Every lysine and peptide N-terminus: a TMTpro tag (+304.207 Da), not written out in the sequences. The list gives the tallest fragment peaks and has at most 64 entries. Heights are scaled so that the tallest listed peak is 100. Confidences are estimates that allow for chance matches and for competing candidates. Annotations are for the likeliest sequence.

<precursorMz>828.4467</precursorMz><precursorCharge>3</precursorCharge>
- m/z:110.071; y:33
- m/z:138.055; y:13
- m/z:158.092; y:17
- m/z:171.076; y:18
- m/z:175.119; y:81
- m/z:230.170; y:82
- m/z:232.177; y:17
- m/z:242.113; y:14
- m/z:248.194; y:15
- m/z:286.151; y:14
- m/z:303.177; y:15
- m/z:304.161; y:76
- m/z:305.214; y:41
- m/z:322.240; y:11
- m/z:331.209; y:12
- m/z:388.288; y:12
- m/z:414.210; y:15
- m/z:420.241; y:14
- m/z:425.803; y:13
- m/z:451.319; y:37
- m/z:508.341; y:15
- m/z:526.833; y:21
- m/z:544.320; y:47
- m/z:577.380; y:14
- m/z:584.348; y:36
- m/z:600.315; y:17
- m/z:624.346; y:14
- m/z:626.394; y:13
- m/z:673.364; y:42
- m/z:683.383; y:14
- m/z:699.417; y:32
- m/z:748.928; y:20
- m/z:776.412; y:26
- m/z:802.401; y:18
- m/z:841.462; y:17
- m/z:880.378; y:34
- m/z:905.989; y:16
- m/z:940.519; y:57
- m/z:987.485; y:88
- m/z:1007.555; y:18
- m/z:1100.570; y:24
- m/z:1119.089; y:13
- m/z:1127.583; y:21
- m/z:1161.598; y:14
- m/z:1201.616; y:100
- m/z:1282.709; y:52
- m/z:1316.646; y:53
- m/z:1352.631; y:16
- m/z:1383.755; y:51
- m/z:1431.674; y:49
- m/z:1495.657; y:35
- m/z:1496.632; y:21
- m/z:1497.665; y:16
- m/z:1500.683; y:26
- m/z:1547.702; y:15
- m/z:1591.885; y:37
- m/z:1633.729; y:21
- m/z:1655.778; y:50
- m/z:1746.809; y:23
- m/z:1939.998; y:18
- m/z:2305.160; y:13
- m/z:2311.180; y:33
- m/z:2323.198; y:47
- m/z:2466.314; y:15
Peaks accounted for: 175.119 y1, 303.177 y2, 544.320 y4, 673.364 y5, 802.401 y6, 987.485 y8, 1100.570 y9, 1201.616 y10, 1316.646 y11, 1431.674 y12, 1633.729 y14, 1746.809 y15, 425.803 b2^2+, 526.833 b4^2+, 584.348 b5^2+, 1282.709 b6, 1383.755 b7, 748.928 b8^2+, 841.462 b10^2+, 905.989 b11^2+, 1939.998 b12, 158.092 y1-NH3, 286.151 y2-NH3, 414.210 y3-NH3, 683.383 b7-H2O^2+, 305.214 cleaved tag
ID: KLSDDN(deam)TIGQEEIQQR
Match confidence: very high, 99%
Chemical formula: C92[13C]14H177N25[15N]4O38
Precursor mass error: +0.9 ppm
Intensity explained: 48%
Cleavages seen: 12 of 15
Taxon: Mus musculus
Observed mass: 2482.318 Da
Stretches of unproven order: S3-D4, G9-Q10, I13-Q14

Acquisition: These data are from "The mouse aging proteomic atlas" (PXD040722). The sample derives from Mus musculus. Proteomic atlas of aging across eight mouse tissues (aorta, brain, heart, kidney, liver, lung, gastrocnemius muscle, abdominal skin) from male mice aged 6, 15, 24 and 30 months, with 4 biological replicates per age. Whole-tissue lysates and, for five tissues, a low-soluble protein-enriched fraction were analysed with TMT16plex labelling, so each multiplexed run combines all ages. Recorded for this sample: strain: C57BL/6J; genotype: wild type; mixed in run: ages 6, 15, 24 and 30 months. Digestion: trypsin. For these measurements the instrument was Orbitrap Fusion Lumos.